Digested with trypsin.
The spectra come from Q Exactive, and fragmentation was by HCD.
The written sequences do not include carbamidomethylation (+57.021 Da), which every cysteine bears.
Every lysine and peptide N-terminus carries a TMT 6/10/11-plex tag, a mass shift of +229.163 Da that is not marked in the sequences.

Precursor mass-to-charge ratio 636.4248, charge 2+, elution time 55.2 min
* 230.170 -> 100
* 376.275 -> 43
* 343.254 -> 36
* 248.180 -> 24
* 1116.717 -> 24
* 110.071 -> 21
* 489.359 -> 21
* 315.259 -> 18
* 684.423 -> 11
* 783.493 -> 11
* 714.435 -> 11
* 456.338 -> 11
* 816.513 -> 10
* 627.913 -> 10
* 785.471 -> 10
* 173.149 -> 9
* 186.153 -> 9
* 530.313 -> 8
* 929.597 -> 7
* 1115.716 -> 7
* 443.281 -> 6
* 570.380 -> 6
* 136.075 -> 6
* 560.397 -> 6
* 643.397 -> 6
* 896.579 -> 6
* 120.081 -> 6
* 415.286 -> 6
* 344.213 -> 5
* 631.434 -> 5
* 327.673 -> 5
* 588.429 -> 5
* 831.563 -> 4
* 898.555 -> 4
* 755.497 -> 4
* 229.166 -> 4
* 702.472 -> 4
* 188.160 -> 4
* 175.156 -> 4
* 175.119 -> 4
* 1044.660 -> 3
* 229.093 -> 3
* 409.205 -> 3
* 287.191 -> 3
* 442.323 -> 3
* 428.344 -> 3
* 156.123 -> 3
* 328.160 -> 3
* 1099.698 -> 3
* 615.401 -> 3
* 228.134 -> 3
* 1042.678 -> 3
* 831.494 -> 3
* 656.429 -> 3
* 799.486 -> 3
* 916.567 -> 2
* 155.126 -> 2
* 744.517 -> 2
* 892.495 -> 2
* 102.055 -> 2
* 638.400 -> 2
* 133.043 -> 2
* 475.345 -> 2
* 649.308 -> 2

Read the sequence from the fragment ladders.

The precursor has m/z 636.4248 and charge 2+, which gives a neutral mass of 1270.835 Da.

y series, C-terminal residue first, counted from water plus a proton (19.018):
y1 376.275: +357.257 = K(+229.16)
y2 489.359: +113.084 = L/I
y3 588.429: +99.070 = V
y4 702.472: +114.043 = N
y5 816.513: +114.041 = N
y6 929.597: +113.084 = L/I
From the last y ion to the intact peptide (MH+): 342.25 = L/I with the terminal +229.16

The b series goes from the N-terminus, and its starting value is a proton (1.007):
b1 343.254: +342.247 = L/I with the terminal +229.16
b2 456.338: +113.084 = L/I
b3 570.380: +114.042 = N
b4 684.423: +114.043 = N
b5 783.493: +99.070 = V
b6 896.579: +113.086 = L/I
From the end of the b ladder to the whole peptide (MH+, less water): 357.25 = K(+229.16)

Peptide match LINNVIK; calc. mass 1270.838 Da. Caveat: nothing in these steps tells L from I.

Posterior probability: 0.99
Fragment matches: [(230.170, "cleaved tag"), (376.275, "y1"), (343.254, "b1"), (489.359, "y2"), (315.259, "a1"), (684.423, "b4"), (783.493, "b5"), (456.338, "b2"), (816.513, "y5"), (627.913, "prec-NH3++"), (929.597, "y6"), (570.380, "b3"), (896.579, "b6"), (588.429, "y3"), (755.497, "a5"), (702.472, "y4"), (428.344, "a2"), (328.160, "internal NNV"), (656.429, "a4"), (799.486, "y5-NH3")]